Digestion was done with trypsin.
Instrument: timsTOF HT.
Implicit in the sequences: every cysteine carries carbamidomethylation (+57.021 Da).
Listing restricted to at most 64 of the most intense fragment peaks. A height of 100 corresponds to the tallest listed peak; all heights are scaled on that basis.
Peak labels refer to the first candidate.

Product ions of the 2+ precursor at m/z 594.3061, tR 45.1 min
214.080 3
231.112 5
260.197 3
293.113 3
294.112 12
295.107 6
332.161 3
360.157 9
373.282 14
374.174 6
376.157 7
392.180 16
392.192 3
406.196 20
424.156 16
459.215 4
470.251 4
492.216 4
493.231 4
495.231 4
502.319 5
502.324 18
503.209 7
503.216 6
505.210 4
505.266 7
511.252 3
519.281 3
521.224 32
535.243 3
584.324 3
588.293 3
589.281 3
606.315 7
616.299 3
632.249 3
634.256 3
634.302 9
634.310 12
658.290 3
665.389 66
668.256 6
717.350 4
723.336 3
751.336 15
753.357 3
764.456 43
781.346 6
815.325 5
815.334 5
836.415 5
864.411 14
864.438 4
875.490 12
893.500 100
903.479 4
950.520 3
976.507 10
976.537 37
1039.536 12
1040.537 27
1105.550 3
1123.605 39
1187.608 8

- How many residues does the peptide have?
  9 residues in total.

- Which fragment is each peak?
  [(231.112, "b2-CH4SO"), (260.197, "y2"), (293.113, "internal-YE"), (360.157, "b3-CH4SO"), (373.282, "y3"), (374.174, "internal-EVY-H2O"), (376.157, "internal-M[+15.9949]EV"), (392.180, "internal-EVY"), (406.196, "internal-YEL"), (424.156, "b3"), (502.324, "y4"), (505.210, "b4-H2O"), (505.266, "internal-VYEL"), (519.281, "internal-YELL"), (521.224, "internal-EVYE"), (665.389, "y5"), (764.456, "y6"), (815.325, "b6"), (864.411, "b7-CH4SO"), (875.490, "y7-H2O"), (893.500, "y7"), (976.537, "y8-CH4SO"), (1040.537, "y8"), (1187.608, "precursor")]

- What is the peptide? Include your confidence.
  FM[+15.9949]EVYELLK 99%

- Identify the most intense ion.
  mz=893.500; ion=y7; description=the last 7 residues (EVYELLK), charge 1+